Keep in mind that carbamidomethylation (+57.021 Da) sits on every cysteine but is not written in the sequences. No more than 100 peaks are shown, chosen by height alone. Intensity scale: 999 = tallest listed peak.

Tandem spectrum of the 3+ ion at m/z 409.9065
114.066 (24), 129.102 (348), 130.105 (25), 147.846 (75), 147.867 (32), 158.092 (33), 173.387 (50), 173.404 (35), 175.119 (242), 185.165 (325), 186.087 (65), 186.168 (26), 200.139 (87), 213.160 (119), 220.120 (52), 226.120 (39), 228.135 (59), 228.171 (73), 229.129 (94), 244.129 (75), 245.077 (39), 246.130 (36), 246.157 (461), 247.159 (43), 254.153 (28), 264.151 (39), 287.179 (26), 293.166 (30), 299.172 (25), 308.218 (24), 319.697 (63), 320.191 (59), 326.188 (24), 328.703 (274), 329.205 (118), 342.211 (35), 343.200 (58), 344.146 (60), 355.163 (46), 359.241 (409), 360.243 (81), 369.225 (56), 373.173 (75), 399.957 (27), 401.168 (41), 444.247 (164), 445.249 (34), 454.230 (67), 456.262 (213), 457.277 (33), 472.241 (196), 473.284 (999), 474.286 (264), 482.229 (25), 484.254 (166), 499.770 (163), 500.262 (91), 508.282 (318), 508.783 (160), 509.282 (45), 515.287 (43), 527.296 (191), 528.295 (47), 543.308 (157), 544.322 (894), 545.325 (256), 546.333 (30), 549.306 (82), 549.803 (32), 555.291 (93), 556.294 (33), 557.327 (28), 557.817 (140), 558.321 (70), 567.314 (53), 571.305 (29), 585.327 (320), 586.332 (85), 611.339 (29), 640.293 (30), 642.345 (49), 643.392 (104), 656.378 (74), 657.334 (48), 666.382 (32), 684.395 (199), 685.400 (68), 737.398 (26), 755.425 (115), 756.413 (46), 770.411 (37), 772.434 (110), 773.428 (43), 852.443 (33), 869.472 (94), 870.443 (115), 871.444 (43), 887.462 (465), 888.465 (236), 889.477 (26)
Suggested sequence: IVKDEVANIAR
Estimated probability: 99%
Modifications: none; Molecular formula: C53H94N16O17; Calculated mass: 1226.6983 Da; Mass error: -0.5 ppm; Explained intensity: 74%; Bond coverage: 10 of 10; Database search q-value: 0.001; Species: Ferrimicrobium acidiphilum; Measured neutral mass: 1226.698 Da; Cleavage: one end was not made by the enzyme; Order taken from the database: none
Peak annotations: 158.09 y1-NH3; 175.12 y1; 185.17 a2; 186.09 AN internal; 186.17 a2 M+1; 200.14 NI-CO internal; 213.16 b2; 228.14 NI internal; 228.17 VK internal; 229.13 y2-NH3; 244.13 KD internal; 245.08 DE internal; 246.16 y2; 247.16 y2 M+1; 264.15 y5-NH3++; 293.17 b5++; 299.17 ANI internal; 342.21 y3-NH3; 343.20 VKD internal; 344.15 DEV internal; 355.16 KDE-H2O internal; 359.24 y3; 360.24 y3 M+1; 373.17 KDE internal; 456.26 y4-NH3; 472.24 VKDE internal; 473.28 y4; 474.29 y4 M+1; 499.77 y9-NH3++; 508.28 y9++; 508.78 y9++ M+1; 509.28 y9++ M+2; 544.32 y5; 545.33 y5 M+1; 546.33 y5 M+2; 549.31 y10-NH3++; 549.80 y10-NH3++ M+1; 557.33 a5; 557.82 y10++; 558.32 y10++ M+1; 567.31 b5-H2O; 585.33 b5; 586.33 b5 M+1; 643.39 y6; 666.38 b6-H2O; 684.40 b6; 685.40 b6 M+1; 755.43 b7; 772.43 y7; 852.44 b8-NH3; 869.47 b8; 870.44 y8-NH3; 871.44 y8-NH3 M+1; 887.46 y8; 888.47 y8 M+1

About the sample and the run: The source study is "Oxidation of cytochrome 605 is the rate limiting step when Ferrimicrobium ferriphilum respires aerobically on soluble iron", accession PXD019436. Source organism: Ferrimicrobium acidiphilum DSM 19497. Conditions of this sample: run type: fraction series; strain: DSM 19497; material: cells; fraction: basic reverse phase fraction 07. Digestion of the proteins employed trypsin. Fragment spectra were generated by HCD and measured on Orbitrap Fusion.